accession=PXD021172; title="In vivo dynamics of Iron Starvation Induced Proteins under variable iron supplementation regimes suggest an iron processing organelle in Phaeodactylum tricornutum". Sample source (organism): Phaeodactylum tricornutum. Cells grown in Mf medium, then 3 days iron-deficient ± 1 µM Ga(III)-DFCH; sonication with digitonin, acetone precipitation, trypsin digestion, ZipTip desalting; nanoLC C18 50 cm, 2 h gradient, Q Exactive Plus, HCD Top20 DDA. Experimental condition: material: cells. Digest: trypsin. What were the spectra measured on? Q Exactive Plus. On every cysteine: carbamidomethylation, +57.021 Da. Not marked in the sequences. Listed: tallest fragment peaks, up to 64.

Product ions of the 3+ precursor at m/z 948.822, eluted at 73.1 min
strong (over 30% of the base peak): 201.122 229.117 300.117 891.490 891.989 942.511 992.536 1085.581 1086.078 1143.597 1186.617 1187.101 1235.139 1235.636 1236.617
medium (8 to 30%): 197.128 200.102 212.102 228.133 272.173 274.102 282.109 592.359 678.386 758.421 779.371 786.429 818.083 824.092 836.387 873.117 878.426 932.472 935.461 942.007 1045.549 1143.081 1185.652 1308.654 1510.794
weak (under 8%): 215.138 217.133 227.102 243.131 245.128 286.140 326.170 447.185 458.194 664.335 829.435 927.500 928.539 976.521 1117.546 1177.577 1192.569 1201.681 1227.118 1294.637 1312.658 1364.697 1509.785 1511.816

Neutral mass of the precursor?
The value is 2843.444 Da, the product of (m/z − 1.00728) and 3.

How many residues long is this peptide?
25 residues.

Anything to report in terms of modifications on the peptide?
Nope.

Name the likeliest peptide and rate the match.
VEFPSDWTTPLSEGDRVPEVTLLTR (0.99)

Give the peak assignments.
ion	m/z
y22^2 isotope	1235.636
y19^2 isotope	1086.078
b2	229.117
y16^2 isotope	891.989
y22^2	1235.139
y16^2	891.490
a2	201.122
y17^2 isotope	942.511
y18^2	992.536
y19^2	1085.581
internal PSD	300.117
y21^2	1186.617
y17^2	942.007
internal SEG	274.102
y20^2	1143.081
y23^2	1308.654
y12^2	678.386
y10^2	592.359
internal PSD-H2O	282.109
y14^2	786.429
internal FPSD	447.185
internal VPE	326.170
y24-NH3^2	1364.697
y8	928.539

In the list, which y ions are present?
y8, y10, y12, y14, y16, y17, y18, y19, y20, y21, y22 and y23.